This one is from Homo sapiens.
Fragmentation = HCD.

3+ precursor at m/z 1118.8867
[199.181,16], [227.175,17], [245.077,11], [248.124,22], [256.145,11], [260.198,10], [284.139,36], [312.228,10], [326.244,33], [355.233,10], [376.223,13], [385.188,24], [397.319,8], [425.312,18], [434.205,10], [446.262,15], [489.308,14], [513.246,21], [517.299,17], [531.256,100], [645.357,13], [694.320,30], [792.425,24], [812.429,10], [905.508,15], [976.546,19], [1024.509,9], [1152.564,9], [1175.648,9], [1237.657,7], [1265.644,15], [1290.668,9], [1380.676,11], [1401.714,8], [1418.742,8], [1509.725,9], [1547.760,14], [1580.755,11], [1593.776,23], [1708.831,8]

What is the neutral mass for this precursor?
Computed: 3353.638 Da. Method: (m/z − 1.00728) × 3.

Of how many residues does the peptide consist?
31 amino acid residues.

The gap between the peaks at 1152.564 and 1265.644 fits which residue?
The gap is 113.080, which matches leucine or isoleucine (L/I), residue mass 113.084.

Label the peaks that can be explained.
199.181 = a2+ | 227.175 = b2+ | 245.077 = internal DE | 260.198 = y2+ | 355.233 = b3+ | 446.262 = y4+ | 517.299 = y5+ | 645.357 = y6+ | 792.425 = y7+ | 812.429 = b7+ | 905.508 = y8+ | 976.546 = y9+ | 1024.509 = b9+ | 1152.564 = b11+ | 1175.648 = y11+ | 1237.657 = a12+ | 1265.644 = b12+ | 1290.668 = y12+ | 1380.676 = b13+ | 1509.725 = b14+ | 1547.760 = y14+ | 1580.755 = b15+

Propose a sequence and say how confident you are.
LLQAN[Deamidated]RDPDAGIDEAQVEQDAQALFQAGELK
Estimated confidence: 0.95
Other contenders: n/a

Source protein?
Annexin A5 (ANXA5, P08758), residues 156 to 186.